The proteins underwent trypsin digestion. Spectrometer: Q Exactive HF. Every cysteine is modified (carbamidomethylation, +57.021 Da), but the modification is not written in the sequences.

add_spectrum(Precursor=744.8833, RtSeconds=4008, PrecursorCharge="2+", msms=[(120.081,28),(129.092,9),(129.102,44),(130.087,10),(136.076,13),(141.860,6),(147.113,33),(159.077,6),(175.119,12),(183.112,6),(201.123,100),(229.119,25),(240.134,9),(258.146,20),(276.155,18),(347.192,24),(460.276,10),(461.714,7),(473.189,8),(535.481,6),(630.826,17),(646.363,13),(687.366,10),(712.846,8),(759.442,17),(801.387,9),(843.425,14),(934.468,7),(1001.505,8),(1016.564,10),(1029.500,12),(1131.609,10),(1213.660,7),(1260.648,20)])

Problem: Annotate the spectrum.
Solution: 129.102 y1-H2O | 130.087 y1-NH3 | 147.113 y1 | 201.123 a2 | 229.119 b2 | 258.146 y2-H2O | 276.155 y2 | 347.192 y3 | 460.276 y4 | 473.189 b4 | 630.826 y10++ | 646.363 y5 | 687.366 y11++ | 759.442 y6 | 843.425 b7 | 1016.564 y8 | 1029.500 b8 | 1131.609 y9 | 1260.648 y10

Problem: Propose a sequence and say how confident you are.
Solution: DIEDEKLWIAEK
Est. probability: 99%

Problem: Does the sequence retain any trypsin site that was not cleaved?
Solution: Uncut after K6; total 1.

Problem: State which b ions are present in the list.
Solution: b2, b4, b7 and b8.